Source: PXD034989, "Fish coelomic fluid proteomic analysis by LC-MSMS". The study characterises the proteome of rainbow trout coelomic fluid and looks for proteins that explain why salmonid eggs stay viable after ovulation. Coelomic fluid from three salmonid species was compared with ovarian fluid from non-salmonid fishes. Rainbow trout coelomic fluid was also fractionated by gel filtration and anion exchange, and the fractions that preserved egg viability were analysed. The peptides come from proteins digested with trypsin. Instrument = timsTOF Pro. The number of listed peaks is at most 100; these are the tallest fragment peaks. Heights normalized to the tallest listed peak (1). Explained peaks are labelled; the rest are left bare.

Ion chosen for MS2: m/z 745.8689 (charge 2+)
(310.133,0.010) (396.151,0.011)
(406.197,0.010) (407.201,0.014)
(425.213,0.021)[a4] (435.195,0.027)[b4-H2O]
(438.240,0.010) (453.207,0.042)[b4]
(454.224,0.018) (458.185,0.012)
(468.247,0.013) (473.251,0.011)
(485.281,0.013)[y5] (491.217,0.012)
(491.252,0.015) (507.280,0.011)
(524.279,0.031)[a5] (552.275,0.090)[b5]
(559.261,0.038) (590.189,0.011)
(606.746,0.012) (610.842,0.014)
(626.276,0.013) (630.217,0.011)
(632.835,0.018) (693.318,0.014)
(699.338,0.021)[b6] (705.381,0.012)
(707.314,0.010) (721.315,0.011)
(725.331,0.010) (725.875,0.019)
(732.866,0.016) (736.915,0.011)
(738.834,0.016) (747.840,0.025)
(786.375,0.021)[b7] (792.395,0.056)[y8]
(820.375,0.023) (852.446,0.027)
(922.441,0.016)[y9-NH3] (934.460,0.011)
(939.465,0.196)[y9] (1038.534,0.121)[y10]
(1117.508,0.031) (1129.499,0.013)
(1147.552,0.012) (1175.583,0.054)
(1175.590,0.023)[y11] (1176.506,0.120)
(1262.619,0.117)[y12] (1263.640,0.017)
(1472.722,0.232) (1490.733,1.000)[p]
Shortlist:
1. EVSHVFSGYGPGVR [0.99]
Modified residues: none
Cleavages seen: 7 of 13